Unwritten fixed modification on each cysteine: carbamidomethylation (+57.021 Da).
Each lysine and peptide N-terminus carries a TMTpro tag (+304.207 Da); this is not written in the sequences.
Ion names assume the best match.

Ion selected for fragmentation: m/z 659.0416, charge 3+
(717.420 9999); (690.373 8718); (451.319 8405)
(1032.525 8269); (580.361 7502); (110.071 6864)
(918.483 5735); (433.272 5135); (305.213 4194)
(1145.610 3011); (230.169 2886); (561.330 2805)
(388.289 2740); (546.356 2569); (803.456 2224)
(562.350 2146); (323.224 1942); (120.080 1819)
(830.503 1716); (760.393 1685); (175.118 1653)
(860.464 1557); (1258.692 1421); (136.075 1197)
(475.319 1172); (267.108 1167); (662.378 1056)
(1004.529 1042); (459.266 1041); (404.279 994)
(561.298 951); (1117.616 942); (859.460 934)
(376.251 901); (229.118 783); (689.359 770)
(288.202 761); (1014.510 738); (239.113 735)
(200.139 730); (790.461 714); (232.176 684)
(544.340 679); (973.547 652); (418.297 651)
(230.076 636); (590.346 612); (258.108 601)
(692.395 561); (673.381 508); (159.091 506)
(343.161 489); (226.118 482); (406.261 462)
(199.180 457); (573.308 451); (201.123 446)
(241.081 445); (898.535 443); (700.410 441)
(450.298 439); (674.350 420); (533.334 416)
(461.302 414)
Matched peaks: {"451.319": "y1 +K", "580.361": "y2 +E", "717.420": "y3 +H", "830.503": "y4 +L", "433.272": "b1 +Q", "561.330": "b2 +Q", "690.373": "b3 +E", "803.456": "b4 +L", "918.483": "b5 +D", "1032.525": "b6 +N", "1145.610": "b7 +L", "1258.692": "b8 +L", "562.350": "y2-H2O", "1014.510": "b6-H2O", "533.334": "a2", "662.378": "a3", "1004.529": "a6", "1117.616": "a7", "201.123": "internal LD-CO", "229.118": "internal LD", "230.076": "internal DN", "239.113": "internal HE-CO", "258.108": "internal QE", "267.108": "internal HE", "343.161": "internal LDN", "110.071": "immonium H", "305.213": "cleaved tag"}
Best match: QQELDNLLHEK
Conf.: 99%
Modifications: only the fixed ones
Share of listed intensity explained: 71%
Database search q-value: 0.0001
Source protein: Transducin beta-like protein 3 (Tbl3, Q8C4J7)
Protein's organism: Mus musculus

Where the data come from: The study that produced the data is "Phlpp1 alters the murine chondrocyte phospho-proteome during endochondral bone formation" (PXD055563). Taxonomy: Mus musculus. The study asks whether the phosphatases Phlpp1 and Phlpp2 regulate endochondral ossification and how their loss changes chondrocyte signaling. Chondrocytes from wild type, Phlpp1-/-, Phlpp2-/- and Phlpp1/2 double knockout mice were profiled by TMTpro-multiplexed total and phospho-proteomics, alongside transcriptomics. Conditions of this sample: material: chondrocytes; extract: total protein (unenriched); fraction: 11. Proteins were cut into peptides with trypsin. Spectra from Orbitrap Fusion Lumos.